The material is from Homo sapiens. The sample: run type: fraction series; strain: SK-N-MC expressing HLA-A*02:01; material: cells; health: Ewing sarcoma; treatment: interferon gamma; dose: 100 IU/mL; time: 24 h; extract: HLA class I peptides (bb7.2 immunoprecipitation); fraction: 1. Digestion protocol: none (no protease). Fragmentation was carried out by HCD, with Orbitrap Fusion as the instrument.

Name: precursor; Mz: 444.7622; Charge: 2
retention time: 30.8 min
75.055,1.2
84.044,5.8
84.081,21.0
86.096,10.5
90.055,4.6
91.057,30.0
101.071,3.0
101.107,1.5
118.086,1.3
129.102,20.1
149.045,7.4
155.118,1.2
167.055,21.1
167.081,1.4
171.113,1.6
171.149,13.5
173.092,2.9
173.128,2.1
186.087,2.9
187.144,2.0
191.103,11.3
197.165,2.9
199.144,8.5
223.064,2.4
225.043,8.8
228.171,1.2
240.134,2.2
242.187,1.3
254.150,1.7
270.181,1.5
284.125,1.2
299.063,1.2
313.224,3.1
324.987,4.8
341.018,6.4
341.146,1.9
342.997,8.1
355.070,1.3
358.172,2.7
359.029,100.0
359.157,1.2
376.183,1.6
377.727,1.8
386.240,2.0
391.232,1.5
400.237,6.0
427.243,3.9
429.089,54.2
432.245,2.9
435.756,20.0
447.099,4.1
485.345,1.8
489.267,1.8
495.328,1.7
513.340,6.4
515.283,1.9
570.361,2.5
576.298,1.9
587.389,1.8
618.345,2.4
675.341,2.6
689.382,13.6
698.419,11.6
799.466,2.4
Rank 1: KIASIGQTA
Estimated probability: 0.99
Formula: C38H69N11O13; Error: +2.5 ppm; Matched intensity: 27%; Bonds covered: 7 of 8; From protein: Aftiphilin (AFTPH, Q6ULP2); Location: 775-783; Species: Homo sapiens; Order taken from the database: K1-I2
Interpreted peaks: {"84.044": "Imm-Q-NH3", "84.081": "Imm-K-NH3", "86.096": "Imm-L/I", "90.055": "y_1", "101.071": "Imm-Q", "101.107": "a_1", "173.092": "y_2-H2O", "191.103": "y_2", "242.187": "b_2", "313.224": "b_3", "358.172": "y_4-H2O", "359.157": "y_4-NH3", "376.183": "y_4", "391.232": "b_8-H2O^2", "400.237": "b_8^2", "435.756": "precursor-H2O^2", "485.345": "a_5", "489.267": "y_5", "495.328": "b_5-H2O", "513.340": "b_5", "570.361": "b_6", "576.298": "y_6", "698.419": "b_7", "799.466": "b_8"}